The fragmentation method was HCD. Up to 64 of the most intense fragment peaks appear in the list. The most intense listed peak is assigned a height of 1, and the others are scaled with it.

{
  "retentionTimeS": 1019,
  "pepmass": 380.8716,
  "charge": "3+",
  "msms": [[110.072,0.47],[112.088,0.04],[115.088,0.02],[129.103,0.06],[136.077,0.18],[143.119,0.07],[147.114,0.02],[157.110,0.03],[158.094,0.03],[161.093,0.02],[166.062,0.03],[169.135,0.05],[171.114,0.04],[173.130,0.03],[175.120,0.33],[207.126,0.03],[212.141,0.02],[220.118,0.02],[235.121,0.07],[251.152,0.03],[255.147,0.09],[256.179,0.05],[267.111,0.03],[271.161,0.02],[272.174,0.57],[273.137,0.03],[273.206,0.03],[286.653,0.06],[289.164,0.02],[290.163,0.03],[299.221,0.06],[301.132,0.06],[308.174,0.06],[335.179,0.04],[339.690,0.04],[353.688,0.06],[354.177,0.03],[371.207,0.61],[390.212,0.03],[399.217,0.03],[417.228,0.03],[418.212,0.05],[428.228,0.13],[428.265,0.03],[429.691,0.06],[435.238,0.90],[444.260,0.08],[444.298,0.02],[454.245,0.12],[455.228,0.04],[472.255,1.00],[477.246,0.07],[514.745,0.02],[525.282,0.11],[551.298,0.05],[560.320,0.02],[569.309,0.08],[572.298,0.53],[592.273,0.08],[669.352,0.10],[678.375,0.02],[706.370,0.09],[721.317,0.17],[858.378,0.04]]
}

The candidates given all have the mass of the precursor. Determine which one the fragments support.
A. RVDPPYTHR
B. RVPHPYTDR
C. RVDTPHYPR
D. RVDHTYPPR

C; RVDTPHYPR.

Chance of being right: 99%
Peak assignments:
* 110.072 = Imm-H
* 112.088 = Imm-R-NH3
* 136.077 = Imm-Y
* 157.110 = y1-H2O
* 158.094 = y1-NH3
* 175.120 = y1
* 207.126 = int(PH-CO)
* 235.121 = int(PH)
* 255.147 = y2-NH3
* 256.179 = b2
* 272.174 = y2
* 273.137 = int(HY-CO)
* 286.653 = y4(2+)
* 301.132 = int(HY)
* 335.179 = y5(2+)
* 353.688 = b6(2+)
* 354.177 = b3-NH3
* 371.207 = b3
* 417.228 = y3-H2O
* 418.212 = y3-NH3
* 435.238 = y3
* 444.260 = a4
* 454.245 = b4-H2O
* 455.228 = b4-NH3
* 472.255 = b4
* 551.298 = b5-H2O
* 569.309 = b5
* 572.298 = y4
* 669.352 = y5
* 678.375 = a6
* 706.370 = b6